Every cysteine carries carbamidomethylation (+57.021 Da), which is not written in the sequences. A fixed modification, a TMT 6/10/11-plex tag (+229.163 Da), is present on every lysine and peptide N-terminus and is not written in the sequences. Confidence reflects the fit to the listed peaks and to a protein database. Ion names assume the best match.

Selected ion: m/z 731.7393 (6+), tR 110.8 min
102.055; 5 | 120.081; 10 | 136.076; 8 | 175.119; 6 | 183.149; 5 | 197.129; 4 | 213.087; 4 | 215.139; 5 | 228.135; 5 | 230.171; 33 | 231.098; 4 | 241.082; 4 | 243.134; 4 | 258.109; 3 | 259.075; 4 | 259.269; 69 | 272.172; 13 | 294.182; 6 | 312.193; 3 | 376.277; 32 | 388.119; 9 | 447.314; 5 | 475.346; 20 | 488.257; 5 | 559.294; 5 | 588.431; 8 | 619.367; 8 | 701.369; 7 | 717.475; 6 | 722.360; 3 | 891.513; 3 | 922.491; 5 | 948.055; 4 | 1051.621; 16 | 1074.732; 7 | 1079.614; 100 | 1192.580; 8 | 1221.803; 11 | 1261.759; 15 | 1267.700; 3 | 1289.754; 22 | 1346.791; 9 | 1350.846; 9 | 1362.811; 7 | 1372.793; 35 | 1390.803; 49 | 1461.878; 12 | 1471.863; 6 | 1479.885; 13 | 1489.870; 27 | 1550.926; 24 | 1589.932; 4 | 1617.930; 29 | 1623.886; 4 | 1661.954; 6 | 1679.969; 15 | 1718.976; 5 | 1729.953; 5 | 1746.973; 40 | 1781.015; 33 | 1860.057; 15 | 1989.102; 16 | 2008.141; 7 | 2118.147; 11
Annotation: 376.277 is y1 | 475.346 is y2 | 588.431 is y3 | 717.475 is y4 | 1074.732 is y5 | 1221.803 is y6 | 1350.846 is y7 | 1479.885 is y8 | 1550.926 is y9 | 1679.969 is y10 | 1781.015 is y11 | 2008.141 is y13 | 488.257 is b2 | 559.294 is b3 | 722.360 is b4 | 1079.614 is b5 | 1289.754 is b7 | 1390.803 is b8 | 1489.870 is b9 | 1617.930 is b10 | 1746.973 is b11 | 1860.057 is b12 | 1989.102 is b13 | 2118.147 is b14 | 1461.878 is y8-H2O | 1661.954 is y10-H2O | 1372.793 is b8-H2O | 1471.863 is b9-H2O | 1729.953 is b11-NH3 | 1051.621 is a5 | 1261.759 is a7 | 1362.811 is a8 | 1589.932 is a10 | 1718.976 is a11 | 197.129 is internal LT-H2O | 213.087 is internal TE-H2O | 215.139 is internal LT | 228.135 is internal VQ | 231.098 is internal TE | 243.134 is internal EL | 258.109 is internal QE | 294.182 is internal PLT-H2O | 312.193 is internal PLT | 102.055 is E immonium | 120.081 is F immonium | 136.076 is Y immonium | 230.171 is tag ion
Best candidate: EEAYKPLTVQELEEM(+15.99)LNITEAEEFKELVK, probability 99%
Modifications: oxidation on M15; Formula: C186[13C]16H326N38[15N]4O62S; Monoisotopic mass: 4384.3787 Da; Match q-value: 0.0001; From protein: Ribonuclease R (rnr, O32231); Location: 16-44; Protein's organism: Bacillus subtilis; Observed mass: 4384.392 Da; Residues whose order the peaks leave open: E1-E2, P6-L7, M15-L16, N17-I18

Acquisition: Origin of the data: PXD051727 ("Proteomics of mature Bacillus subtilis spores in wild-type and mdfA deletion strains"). Sample source (organism): Bacillus subtilis PY79. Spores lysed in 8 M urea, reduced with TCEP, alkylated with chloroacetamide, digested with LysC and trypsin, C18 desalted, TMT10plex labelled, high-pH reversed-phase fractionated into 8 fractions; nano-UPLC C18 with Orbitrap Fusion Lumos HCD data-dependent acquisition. Sample details: strain: PY79; material: mature spores; extract: high pH reversed-phase peptide fraction; fraction: 3. The protease here was trypsin.